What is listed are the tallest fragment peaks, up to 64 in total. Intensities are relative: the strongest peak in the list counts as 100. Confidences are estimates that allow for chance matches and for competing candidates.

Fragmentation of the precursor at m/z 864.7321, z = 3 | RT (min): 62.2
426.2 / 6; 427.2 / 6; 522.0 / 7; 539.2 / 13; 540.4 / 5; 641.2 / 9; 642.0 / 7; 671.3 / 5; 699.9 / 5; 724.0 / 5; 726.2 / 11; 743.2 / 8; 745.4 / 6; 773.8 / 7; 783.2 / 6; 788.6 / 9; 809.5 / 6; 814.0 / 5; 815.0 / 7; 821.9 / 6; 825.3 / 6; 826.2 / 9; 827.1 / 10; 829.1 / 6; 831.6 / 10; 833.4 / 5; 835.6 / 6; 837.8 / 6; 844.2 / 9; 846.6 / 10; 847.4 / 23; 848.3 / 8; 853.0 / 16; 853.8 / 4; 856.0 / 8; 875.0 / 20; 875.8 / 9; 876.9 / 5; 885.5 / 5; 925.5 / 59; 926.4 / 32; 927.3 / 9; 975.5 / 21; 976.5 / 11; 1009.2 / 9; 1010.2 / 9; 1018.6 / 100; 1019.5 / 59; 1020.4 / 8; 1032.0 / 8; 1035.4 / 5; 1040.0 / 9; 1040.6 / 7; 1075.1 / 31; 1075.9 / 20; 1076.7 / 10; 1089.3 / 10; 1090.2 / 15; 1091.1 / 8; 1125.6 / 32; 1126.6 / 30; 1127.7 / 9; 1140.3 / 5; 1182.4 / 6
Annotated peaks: [(539.2, "b5-H2O"), (743.2, "b6"), (773.8, "y14(2+)"), (831.6, "y15(2+)"), (875.0, "y16(2+)"), (925.5, "y17(2+)"), (1018.6, "y18(2+)"), (1040.6, "y10-NH3"), (1075.1, "y19(2+) or b19(2+)"), (1125.6, "y20(2+)")]
Proposed peptide: DNLTLWTSDMQDDGADEIKEAPK
Match confidence: 90%
Modifications: none | Formula: C109H170N28O43S | Monoisotopic mass: 2591.1697 Da | Error: +1.8 ppm | Backbone bonds with an ion: 6 of 22 | Observed mass: 2591.174 Da | Order taken from the database: D1-L3, T4-L5, M10-K23

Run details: Enzymatic digestion was performed using trypsin. Fragmented by CID. The fragment scans are low resolution (about ±0.5 m/z).